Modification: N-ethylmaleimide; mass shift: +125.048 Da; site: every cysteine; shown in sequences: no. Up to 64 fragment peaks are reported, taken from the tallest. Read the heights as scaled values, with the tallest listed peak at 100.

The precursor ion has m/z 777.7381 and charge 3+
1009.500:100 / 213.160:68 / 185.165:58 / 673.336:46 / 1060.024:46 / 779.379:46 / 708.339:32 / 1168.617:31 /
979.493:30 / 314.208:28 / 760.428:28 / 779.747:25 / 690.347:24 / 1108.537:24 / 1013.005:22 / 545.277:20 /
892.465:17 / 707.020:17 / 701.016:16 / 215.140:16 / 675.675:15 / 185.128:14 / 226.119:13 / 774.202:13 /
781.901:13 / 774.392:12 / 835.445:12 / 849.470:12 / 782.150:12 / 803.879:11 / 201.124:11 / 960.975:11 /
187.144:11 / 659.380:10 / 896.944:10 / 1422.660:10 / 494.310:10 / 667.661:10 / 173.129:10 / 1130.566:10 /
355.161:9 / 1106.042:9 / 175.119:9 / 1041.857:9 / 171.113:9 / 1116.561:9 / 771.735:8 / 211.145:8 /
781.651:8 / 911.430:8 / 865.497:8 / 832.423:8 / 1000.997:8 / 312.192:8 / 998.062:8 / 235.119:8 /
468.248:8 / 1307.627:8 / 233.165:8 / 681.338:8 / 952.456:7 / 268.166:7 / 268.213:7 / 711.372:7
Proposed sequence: VLTPQELKDAQESLAYGCIK
Posterior probability: 0.99
Elemental formula: C103H167N25O34S | Calculated monoisotopic mass: 2330.1828 Da | Backbone bonds with an ion: 14 of 19 | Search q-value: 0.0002 | Neutral mass: 2330.192 Da | Order not fixed by the main ion series: L7-K8, A10-Q11, G17-K20
Annotated peaks:
1009.500 y17++
213.160 b2
185.165 a2
673.336 y17+++
1060.024 y18++
779.379 y6
708.339 y5
979.493 y8
314.208 b3
1108.537 y9
545.277 y4
892.465 y7
707.020 y18+++
215.140 internal-LT
185.128 internal-LA
226.119 internal-PQ
201.124 internal-SL
960.975 y16++
187.144 internal-LT-CO
896.944 y15++
1422.660 y12
173.129 internal-SL-CO
355.161 internal-PQE
1116.561 y19++
771.735 precursor-H2O+++
832.423 y14++
312.192 internal-LTP
468.248 internal-PQEL
1307.627 y11
952.456 y16-NH3++
711.372 b13-H2O++

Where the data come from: The sample was obtained from Drosophila melanogaster. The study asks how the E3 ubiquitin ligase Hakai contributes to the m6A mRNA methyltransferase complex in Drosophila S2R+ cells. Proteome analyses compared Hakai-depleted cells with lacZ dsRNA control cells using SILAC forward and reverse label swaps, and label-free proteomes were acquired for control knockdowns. Recorded for this sample: strain: S2R+; material: cells; silac mix: Hakai knockdown (heavy) vs lacZ control knockdown (light), forward. The protease used was trypsin. MS2 spectra: HCD, acquired on Q Exactive Plus.